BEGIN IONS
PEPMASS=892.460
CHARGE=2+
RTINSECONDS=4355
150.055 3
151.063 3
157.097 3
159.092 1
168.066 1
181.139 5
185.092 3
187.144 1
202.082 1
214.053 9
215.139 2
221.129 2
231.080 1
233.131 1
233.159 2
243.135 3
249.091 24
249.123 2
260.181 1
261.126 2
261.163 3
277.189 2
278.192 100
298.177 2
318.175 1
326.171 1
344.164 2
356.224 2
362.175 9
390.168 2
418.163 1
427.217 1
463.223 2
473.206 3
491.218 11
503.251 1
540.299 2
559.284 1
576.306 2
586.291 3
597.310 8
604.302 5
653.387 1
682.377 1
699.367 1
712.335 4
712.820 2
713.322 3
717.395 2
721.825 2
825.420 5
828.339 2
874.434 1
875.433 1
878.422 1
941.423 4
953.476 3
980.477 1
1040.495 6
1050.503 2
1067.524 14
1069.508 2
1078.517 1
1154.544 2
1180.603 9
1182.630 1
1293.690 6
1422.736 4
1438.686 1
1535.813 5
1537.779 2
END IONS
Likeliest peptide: TM[+15.9949]LELINQLDGFDPR[+6.0201], probability 99%
Formula: C71[13C]6H124N20O26S
Monoisotopic mass: 1782.8918 Da
Matched intensity: 77%
Bonds covered: 11 of 14
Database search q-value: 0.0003
From protein: 26S proteasome regulatory subunit 7 (PSMC2, P35998)
Annotation: {"y1+": 181.139, "b2-CH4SO+": 185.092, "LE-CO internal": 215.139, "b2-H2O+": 231.080, "M[+15.9949]L-CO internal": 233.131, "LE internal": 243.135, "b2+": 249.091, "y2-H2O+": 260.181, "M[+15.9949]L internal": 261.126, "y2-NH3+": 261.163, "y2+": 278.192, "b3-CH4SO+": 298.177, "b3-H2O+": 344.164, "b3+": 362.175, "M[+15.9949]LE internal": 390.168, "b4-CH4SO+": 427.217, "a4+": 463.223, "b4-H2O+": 473.206, "b4+": 491.218, "M[+15.9949]LEL internal": 503.251, "b5-CH4SO+": 540.299, "a5+": 576.306, "b5-H2O+": 586.291, "y5+": 597.310, "b5+": 604.302, "b6-CH4SO+": 653.387, "y6+": 712.335, "y7+": 825.420, "y8+": 953.476, "y9-NH3+": 1050.503, "y9+": 1067.524, "y10+": 1180.603, "y11+": 1293.690, "y12+": 1422.736, "y13+": 1535.813}

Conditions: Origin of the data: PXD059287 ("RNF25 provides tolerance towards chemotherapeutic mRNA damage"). Sample species: Homo sapiens. Experimental condition: strain: HAP1; material: cells; dose: 5 µM; time: 4 hours; extract: diGly (ubiquitin remnant) peptide enrichment. The digesting enzyme was trypsin. Instrument and fragmentation method: Q Exactive Plus, HCD.